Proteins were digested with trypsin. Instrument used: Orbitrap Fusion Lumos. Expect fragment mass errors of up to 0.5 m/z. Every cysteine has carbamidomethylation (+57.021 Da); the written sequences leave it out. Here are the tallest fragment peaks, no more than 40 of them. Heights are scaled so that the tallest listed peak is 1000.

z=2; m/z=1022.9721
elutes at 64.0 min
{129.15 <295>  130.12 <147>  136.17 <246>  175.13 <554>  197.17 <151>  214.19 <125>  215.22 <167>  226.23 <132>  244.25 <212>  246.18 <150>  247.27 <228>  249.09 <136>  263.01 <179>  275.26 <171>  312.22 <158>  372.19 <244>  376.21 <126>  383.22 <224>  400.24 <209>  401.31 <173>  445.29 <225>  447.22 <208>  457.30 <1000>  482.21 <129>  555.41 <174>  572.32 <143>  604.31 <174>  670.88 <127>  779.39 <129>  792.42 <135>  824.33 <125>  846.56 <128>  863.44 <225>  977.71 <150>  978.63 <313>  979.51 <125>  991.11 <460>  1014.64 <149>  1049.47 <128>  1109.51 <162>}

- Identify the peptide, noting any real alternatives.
  1. DM(+15.99)IAVAHEIADAGYDPQGR: 90%
2. DMISVAHEIADAGYDPQGR: 5%

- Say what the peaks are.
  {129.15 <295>[n/a]  130.12 <147>[n/a]  136.17 <246>[immonium Y]  175.13 <554>[y1]  197.17 <151>[n/a]  214.19 <125>[y2-H2O]  215.22 <167>[n/a]  226.23 <132>[n/a]  244.25 <212>[n/a]  246.18 <150>[n/a]  247.27 <228>[n/a]  249.09 <136>[n/a]  263.01 <179>[b2]  275.26 <171>[n/a]  312.22 <158>[n/a]  372.19 <244>[n/a]  376.21 <126>[b3]  383.22 <224>[n/a]  400.24 <209>[n/a]  401.31 <173>[n/a]  445.29 <225>[n/a]  447.22 <208>[b4]  457.30 <1000>[y4]  482.21 <129>[n/a]  555.41 <174>[n/a]  572.32 <143>[y5]  604.31 <174>[n/a]  670.88 <127>[n/a]  779.39 <129>[n/a]  792.42 <135>[y7]  824.33 <125>[n/a]  846.56 <128>[n/a]  863.44 <225>[y8]  977.71 <150>[n/a]  978.63 <313>[y9]  979.51 <125>[y9 iso1]  991.11 <460>[n/a]  1014.64 <149>[n/a]  1049.47 <128>[y10]  1109.51 <162>[n/a]}

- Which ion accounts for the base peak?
  Peak at m/z 457.30, assigned y4: the last 4 residues (PQGR), charge 1+.

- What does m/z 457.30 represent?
  The signal at m/z 457.30 is annotated y4: the last 4 residues (PQGR), charge 1+.

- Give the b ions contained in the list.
  b2, b3 and b4.